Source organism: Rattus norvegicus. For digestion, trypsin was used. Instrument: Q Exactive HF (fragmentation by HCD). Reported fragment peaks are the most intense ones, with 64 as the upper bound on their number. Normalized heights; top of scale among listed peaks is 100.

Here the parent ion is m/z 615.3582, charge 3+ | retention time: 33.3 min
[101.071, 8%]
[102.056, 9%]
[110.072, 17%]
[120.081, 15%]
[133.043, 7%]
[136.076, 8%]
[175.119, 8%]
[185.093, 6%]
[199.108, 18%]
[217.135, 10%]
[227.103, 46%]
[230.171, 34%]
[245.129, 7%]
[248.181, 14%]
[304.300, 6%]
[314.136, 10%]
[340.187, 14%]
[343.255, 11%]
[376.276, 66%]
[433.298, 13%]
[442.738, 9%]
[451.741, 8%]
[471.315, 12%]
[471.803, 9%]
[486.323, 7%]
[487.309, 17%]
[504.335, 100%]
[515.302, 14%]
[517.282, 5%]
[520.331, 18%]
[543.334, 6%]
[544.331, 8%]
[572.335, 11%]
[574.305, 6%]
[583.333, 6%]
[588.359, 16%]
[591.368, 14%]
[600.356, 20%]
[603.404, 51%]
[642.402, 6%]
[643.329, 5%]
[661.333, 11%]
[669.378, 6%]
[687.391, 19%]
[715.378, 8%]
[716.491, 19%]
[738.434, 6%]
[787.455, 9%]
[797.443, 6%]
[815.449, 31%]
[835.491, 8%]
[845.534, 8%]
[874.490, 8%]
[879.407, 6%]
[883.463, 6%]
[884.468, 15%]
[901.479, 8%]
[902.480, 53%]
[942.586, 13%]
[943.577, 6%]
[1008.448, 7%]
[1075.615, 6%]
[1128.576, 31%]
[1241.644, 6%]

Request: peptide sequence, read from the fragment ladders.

The uncharged mass of the precursor at m/z 615.3582 (3+) is 1843.053 Da.

y ladder (C-terminus first), start = water + proton (19.018):
y1 376.276: +357.258 = K(+229.16)
y2 504.335: +128.059 = Q
y3 603.404: +99.069 = V
y4 716.491: +113.087 = L/I
y5 845.534: +129.043 = E
y6 942.586: +97.052 = P
Last y ion to whole peptide (MH+): 901.47 = residues left unassigned

b series, read from the N-terminus, beginning at a proton (1.007):
b1 343.255: +342.248 = L/I with the terminal +229.16
b2 471.315: +128.060 = Q
b3 600.356: +129.041 = E
b4 687.391: +87.035 = S
b5 815.449: +128.058 = Q
b6 902.480: +87.031 = S
b8 1128.576: +226.096 = a gap that could be E + P

Calculated mass 1843.046 Da; matched peptide [TMT6plex]-LQESQSPELVQK[TMT6plex]. Note that the steps do not separate L from I.

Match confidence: very strong
Interpreted peaks: 504.335 [y2] | 376.276 [y1] | 902.480 [b6] | 603.404 [y3] | 227.103 [internal PE] | 230.171 [cleaved tag] | 815.449 [b5] | 1128.576 [b8] | 600.356 [b3] | 687.391 [b4] | 716.491 [y4] | 199.108 [internal PE-CO] | 487.309 [y2-NH3] | 884.468 [b6-H2O] | 340.187 [internal PEL] | 942.586 [y6] | 471.315 [b2] | 343.255 [b1] | 314.136 [internal SPE] | 471.803 [y6^2] | 787.455 [a5] | 102.056 [immonium E] | 101.071 [immonium Q] | 874.490 [a6] | 845.534 [y5] | 486.323 [y2-H2O] | 669.378 [b4-H2O] | 797.443 [b5-H2O] | 185.093 [internal SP] | 583.333 [b3-NH3]